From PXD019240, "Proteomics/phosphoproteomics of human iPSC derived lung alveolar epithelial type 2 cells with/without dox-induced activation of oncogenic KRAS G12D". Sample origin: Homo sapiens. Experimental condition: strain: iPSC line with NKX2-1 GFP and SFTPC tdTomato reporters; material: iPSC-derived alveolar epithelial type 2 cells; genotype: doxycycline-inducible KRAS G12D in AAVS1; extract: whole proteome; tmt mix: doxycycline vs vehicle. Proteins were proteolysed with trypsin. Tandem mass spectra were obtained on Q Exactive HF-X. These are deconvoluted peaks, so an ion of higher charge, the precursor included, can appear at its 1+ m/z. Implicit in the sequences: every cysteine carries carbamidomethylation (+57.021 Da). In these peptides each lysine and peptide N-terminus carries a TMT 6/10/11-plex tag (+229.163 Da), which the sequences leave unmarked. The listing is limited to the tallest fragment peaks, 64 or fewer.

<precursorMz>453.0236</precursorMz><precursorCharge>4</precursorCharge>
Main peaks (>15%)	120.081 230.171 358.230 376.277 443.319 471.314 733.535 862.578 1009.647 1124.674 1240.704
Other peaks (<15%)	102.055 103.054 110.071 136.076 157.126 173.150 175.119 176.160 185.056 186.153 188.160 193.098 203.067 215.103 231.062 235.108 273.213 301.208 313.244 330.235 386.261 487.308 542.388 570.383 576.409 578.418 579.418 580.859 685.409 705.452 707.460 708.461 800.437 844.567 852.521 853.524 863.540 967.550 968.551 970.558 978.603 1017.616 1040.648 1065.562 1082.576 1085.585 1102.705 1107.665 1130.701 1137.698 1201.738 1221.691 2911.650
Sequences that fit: {"AGLVDDFEKK": "99%"}
Molecular formula: C74[13C]12H140N15[15N]3O23
Calculated mass: 1808.0652 Da
Species: Homo sapiens
Order not fixed by the main ion series: none
Fragment ions:
* 376.277 = y1
* 733.535 = y2
* 862.578 = y3
* 1009.647 = y4
* 1124.674 = y5
* 301.208 = b1
* 358.230 = b2
* 471.314 = b3
* 570.383 = b4
* 685.409 = b5
* 800.437 = b6
* 844.567 = y3-H2O
* 1221.691 = y6-H2O
* 273.213 = a1
* 330.235 = a2
* 443.319 = a3
* 542.388 = a4
* 203.067 = int(DD-CO)
* 215.103 = int(VD)
* 231.062 = int(DD)
* 487.308 = int(EK)
* 102.055 = imm(E)
* 120.081 = imm(F)
* 230.171 = intact tag